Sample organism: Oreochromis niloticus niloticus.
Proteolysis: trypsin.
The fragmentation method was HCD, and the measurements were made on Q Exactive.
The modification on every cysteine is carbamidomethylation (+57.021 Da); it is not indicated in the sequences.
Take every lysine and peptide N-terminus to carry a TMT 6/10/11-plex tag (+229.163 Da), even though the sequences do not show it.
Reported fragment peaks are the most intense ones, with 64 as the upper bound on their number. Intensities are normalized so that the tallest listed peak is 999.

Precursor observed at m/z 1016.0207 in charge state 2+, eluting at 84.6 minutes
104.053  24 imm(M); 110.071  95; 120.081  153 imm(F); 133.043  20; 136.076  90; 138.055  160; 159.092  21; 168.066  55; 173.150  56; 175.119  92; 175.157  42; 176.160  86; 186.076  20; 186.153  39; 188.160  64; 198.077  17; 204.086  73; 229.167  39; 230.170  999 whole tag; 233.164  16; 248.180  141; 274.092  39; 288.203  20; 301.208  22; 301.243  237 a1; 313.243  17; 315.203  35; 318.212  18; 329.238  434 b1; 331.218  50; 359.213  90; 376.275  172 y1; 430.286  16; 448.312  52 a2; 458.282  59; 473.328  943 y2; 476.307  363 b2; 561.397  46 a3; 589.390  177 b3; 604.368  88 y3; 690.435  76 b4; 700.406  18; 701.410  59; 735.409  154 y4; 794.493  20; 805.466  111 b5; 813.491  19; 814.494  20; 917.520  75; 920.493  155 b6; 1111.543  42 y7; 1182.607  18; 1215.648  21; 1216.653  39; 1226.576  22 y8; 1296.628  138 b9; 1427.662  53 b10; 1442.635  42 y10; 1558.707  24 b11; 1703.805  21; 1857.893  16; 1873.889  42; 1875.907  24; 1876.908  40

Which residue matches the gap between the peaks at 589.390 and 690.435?
Measured gap 101.045 versus residue mass 101.048: a match to threonine (T).

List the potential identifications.
VFITDDFNDMMPK
Certainty: high